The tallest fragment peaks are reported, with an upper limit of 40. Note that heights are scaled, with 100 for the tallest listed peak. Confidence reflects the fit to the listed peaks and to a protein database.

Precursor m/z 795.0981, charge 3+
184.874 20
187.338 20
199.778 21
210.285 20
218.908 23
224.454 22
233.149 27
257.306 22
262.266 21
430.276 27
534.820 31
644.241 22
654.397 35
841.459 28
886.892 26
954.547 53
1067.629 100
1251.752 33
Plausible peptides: {"VMQSGKPLLIIAEDVDGEALATL": "low"}
Peak identities:
| m/z | ion |
|---|---|
| 233.149 | y2 |
| 841.459 | b8 |
| 954.547 | b9 |
| 1067.629 | b10 |
| 1251.752 | b12 |

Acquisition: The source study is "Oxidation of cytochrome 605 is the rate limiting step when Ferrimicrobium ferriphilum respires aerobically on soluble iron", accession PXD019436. The sample is from Ferrimicrobium acidiphilum DSM 19497. Experimental condition: strain: DSM 19497; material: cells. Enzymatic digestion was performed using trypsin. The spectra come from Orbitrap Fusion, and fragmentation was by HCD.